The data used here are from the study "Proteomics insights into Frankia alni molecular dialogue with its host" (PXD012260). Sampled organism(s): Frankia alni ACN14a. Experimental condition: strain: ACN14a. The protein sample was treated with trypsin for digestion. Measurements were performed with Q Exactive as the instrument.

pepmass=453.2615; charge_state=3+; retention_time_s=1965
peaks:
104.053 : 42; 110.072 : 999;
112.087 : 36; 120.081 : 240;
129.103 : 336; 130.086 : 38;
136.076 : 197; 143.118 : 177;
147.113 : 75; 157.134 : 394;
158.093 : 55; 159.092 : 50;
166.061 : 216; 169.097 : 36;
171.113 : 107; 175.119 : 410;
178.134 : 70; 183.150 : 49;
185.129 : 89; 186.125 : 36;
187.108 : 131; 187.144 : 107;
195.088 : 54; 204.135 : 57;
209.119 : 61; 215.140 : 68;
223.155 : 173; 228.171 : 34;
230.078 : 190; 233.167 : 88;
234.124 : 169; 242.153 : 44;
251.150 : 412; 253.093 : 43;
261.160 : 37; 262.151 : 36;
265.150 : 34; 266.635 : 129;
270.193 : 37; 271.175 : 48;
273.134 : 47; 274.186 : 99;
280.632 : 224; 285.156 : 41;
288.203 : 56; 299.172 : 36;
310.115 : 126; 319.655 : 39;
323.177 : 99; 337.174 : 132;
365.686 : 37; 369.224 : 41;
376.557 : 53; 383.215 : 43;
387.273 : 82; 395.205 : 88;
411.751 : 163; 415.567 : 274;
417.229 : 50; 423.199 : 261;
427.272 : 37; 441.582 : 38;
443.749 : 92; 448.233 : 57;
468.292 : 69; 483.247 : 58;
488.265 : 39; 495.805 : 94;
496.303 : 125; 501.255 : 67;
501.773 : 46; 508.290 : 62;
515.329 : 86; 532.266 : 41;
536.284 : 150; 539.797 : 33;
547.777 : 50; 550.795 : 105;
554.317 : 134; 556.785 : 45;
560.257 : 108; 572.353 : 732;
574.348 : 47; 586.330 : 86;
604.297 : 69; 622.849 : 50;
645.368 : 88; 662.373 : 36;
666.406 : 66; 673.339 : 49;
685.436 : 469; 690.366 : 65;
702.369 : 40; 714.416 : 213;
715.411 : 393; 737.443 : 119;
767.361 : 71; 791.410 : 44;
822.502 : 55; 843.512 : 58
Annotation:
175.119: y1
288.203: y2
387.273: y3
515.329: y4
572.353: y5
685.436: y6
822.502: y7
411.751: y7^2
468.292: y8^2
554.317: y10^2
622.849: y11^2
415.567: y11^3
251.150: b2
423.199: b4
536.284: b5
673.339: b6
337.174: b6^2
158.093: y1-17
270.193: y2-18
271.175: y2-17
223.155: a2
395.205: a4
508.290: a5
285.156: int GQV
299.172: int LGQ
310.115: int HGD
110.072: immonium H
112.087: immonium R-17
Putative peptide: LHGDLHLGQVLR (confidence 99%)
Mods: none | Formula: C60H100N20O16 | Calculated monoisotopic mass: 1356.7626 Da | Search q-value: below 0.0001 | Source protein: Maltokinase (FRAAL5901, Q0RDE3) | Precursor neutral mass: 1356.763 Da | Stretches of unproven order: G3-D4